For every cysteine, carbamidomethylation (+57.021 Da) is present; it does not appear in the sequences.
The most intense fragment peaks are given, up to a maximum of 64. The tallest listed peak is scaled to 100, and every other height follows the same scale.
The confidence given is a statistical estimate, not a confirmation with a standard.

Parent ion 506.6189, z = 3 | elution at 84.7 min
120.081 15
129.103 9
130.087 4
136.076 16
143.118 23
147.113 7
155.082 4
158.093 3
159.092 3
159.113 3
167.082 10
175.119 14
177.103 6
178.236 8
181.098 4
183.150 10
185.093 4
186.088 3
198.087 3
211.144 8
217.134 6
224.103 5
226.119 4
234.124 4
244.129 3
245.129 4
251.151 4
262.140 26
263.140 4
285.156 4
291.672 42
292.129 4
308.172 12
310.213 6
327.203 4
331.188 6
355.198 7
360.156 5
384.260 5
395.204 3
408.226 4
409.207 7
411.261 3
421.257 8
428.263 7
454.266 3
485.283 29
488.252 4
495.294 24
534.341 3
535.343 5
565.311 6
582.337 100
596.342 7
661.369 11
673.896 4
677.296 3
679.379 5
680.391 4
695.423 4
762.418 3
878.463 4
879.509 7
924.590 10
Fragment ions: 175.119 = y1 +R; 428.263 = y4 +GPV; 485.283 = y5 +G; 582.337 = y6 +P; 291.672 = y6++; 695.423 = y7 +I; 879.509 = y9 +PS; 355.198 = b3 +[+43.0058]-TPI; 454.266 = b4 +V; 158.093 = y1-NH3; 565.311 = y6-NH3; 224.103 = b2-H2O; 327.203 = a3; 285.156 = int. VGQ; 310.213 = int. PIV; 408.226 = int. PGGPV; 495.294 = int. PIVGQ
ID: [+43.0058]-TPIVGQPSIPGGPVR
Probability correct: 0.90
Modifications: carbamylation on the N-terminus | Calculated monoisotopic mass: 1516.8362 Da | Precursor error: -0.9 ppm | Bonds covered: 8 of 14 | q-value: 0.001 | Organism: Bos taurus | Neutral mass: 1516.835 Da | Stretches of unproven order: T1-I3, G5-Q6, P7-S8, G12-V14

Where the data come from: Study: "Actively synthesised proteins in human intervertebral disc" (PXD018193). The specimen is from Homo sapiens. Conditions of this sample: material: nucleus pulposus; treatment: ex vivo explant culture with heavy arginine and lysine in hypoxia (1% oxygen); time: 7 days; medium: arginine- and lysine-free alpha-MEM with 10% dialysed FBS, Arg6 and Lys4. Enzymatic digestion was performed using trypsin. Spectra were acquired by HCD fragmentation; the instrument was Orbitrap Fusion Lumos.